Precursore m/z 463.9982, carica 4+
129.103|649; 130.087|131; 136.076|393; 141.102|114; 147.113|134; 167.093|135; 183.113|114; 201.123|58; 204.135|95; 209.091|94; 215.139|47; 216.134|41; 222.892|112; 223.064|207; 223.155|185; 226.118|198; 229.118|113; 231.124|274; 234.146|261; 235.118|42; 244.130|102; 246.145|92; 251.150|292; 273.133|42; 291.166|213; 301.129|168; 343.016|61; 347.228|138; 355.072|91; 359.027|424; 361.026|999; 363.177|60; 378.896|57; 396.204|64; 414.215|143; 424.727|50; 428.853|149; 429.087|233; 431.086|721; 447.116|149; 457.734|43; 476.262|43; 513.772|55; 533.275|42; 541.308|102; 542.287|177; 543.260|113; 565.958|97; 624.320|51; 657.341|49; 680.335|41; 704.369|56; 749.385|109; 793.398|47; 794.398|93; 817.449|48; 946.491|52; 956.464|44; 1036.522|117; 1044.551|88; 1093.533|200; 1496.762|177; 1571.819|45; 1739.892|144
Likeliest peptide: IDKHLYHELYH(cam)LSK [probable]
Modified residues: carbamidomethylation on H11; Elemental formula: C86H129N23O23; Calculated monoisotopic mass: 1851.9632 Da; Share of listed intensity explained: 31%; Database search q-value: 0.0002; From protein: Ribosomal protein L19 (BJF96_g989, A0A2J8CFP4); Protein positions: 129-142; Species: Verticillium dahliae; Residues the ladder does not order: H4-Y6
Fragment ions: [(129.103, "y1-H2O"), (130.087, "y1-NH3"), (136.076, "immonium Y"), (147.113, "y1"), (201.123, "a2"), (216.134, "y2-H2O"), (229.118, "b2"), (234.146, "y2"), (347.228, "y3"), (414.215, "int HLY"), (476.262, "b4-H2O"), (533.275, "y8-H2O^2"), (541.308, "y4"), (542.287, "y8^2"), (704.369, "y5"), (817.449, "y6"), (946.491, "y7"), (1036.522, "b8"), (1496.762, "y11"), (1739.892, "y13")]

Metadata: The specimen is from Verticillium dahliae JR2. Recorded for this sample: strain: JR2; material: mycelium; medium: simulated xylem medium; time: 2 days; extract: GFP pull-down eluate. Digestion enzyme: trypsin. Data were collected on Q Exactive HF. These are deconvoluted peaks, so an ion of higher charge, the precursor included, can appear at its 1+ m/z.